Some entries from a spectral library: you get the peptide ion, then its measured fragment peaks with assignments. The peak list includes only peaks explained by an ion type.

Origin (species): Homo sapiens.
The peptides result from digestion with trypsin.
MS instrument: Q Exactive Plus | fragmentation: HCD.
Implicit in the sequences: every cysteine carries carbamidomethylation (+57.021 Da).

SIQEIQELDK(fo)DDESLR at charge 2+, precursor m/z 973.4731
101.071 = 497 immonium Q;
102.055 = 113 immonium E;
173.128 = 758 a2;
175.120 = 435 y1;
201.123 = 391 b2;
230.113 = 161 internal QE-CO;
240.098 = 158 internal QE-H2O;
242.150 = 218 internal IQ;
243.136 = 79 internal EI;
258.109 = 979 internal QE;
288.204 = 90 y2;
329.181 = 550 b3;
353.183 = 158 internal IQE-H2O;
371.194 = 485 internal IQE;
375.233 = 271 y3;
440.213 = 208 b4-H2O;
441.202 = 105 b4-NH3;
458.224 = 1000 b4;
504.276 = 312 y4;
553.302 = 175 b5-H2O;
571.307 = 207 b5;
619.304 = 472 y5;
734.327 = 229 y6;
864.400 = 90 y14-H2O(2+);
890.420 = 464 y7;
1005.451 = 659 y8;
1118.533 = 704 y9;
1247.574 = 840 y10;
1357.607 = 190 y11-H2O;
1358.615 = 573 y11-NH3;
1375.636 = 574 y11;
1488.724 = 384 y12
Assignment confidence: high